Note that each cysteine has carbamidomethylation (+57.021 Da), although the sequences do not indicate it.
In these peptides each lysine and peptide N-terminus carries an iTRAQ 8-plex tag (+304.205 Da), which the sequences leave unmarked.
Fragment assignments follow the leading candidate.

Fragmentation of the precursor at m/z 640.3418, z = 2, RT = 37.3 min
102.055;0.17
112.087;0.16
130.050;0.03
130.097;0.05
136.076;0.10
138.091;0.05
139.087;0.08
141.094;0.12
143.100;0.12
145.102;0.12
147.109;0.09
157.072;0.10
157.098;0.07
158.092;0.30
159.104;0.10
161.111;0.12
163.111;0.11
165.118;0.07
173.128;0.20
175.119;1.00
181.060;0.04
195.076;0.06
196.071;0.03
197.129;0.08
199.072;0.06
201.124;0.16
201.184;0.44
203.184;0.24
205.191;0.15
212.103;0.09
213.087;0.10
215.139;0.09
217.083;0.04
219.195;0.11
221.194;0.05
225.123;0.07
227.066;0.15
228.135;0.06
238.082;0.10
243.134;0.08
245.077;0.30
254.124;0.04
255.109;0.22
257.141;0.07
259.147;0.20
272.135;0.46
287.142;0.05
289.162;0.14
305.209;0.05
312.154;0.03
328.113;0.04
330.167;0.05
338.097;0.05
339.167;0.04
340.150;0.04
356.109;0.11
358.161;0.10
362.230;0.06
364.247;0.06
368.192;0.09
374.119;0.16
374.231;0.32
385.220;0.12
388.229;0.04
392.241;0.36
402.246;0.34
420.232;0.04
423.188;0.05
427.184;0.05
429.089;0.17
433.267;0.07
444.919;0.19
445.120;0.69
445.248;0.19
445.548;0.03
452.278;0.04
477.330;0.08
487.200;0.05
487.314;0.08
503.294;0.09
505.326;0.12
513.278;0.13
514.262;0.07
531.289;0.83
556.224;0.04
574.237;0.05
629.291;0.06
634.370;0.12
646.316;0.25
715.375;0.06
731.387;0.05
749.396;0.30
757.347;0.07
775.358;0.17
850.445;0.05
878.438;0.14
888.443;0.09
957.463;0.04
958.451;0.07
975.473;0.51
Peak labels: y1 +R 175.119; y2 +N 289.162; y3 +L 402.246; y4 +E 531.289; y5 +D 646.316; y6 +E 775.358; y7 +I 888.443; b1 +S 392.241; b2 +I 505.326; b3 +E 634.370; b4 +D 749.396; b5 +E 878.438; y1-NH3 158.092; y2-NH3 272.135; y3-NH3 385.220; y4-H2O 513.278; y4-NH3 514.262; y4-H2O 2+ 257.141; y5-NH3 629.291; y6-H2O 757.347; b2-H2O 487.314; b4-H2O 731.387; a1 364.247; a2 477.330; a5 850.445; internal-IED-H2O 340.150; internal-EDE-H2O 356.109; internal-IED 358.161; internal-EDE 374.119; internal-IEDE 487.200; immonium E 102.055; immonium R-NH3 112.087; tag ion 305.209
Proposed peptide: SIEDELNR
Confidence in the match: 80%
Alternatives: SLEDEINR - 20%
Leucine and isoleucine cannot be told apart here.
Observed mass: 1278.669 Da

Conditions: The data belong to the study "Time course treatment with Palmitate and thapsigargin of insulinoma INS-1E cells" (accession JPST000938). The sample originates from Rattus rattus. Recorded for this sample: material: INS-1E insulinoma cells; strain: INS-1E. Proteins were subjected to digestion with trypsin. Fragmentation: HCD; instrument: LTQ Orbitrap Velos.